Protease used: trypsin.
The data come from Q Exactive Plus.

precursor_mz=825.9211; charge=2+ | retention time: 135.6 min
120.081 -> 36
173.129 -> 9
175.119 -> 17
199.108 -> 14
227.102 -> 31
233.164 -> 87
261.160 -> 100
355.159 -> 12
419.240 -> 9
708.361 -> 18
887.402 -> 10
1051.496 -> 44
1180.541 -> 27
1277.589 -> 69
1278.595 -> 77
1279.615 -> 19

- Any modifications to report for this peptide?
  None.

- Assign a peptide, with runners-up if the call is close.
  1) FILPEGASQGMTPFR	very high

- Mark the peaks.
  {"Imm-F": 120.081, "y1": 175.119, "int TP": 199.108, "int PE": 227.102, "a2": 233.164, "b2": 261.160, "int PEGA": 355.159, "y3": 419.240, "y10": 1051.496, "y11": 1180.541, "y12": 1277.589, "y12 isotope": 1278.595}

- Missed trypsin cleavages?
  Zero missed sites.

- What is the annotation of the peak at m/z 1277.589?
  The peak at m/z 1277.589 is the ion y12, which here means the last 12 residues (PEGASQGMTPFR), charge 1+.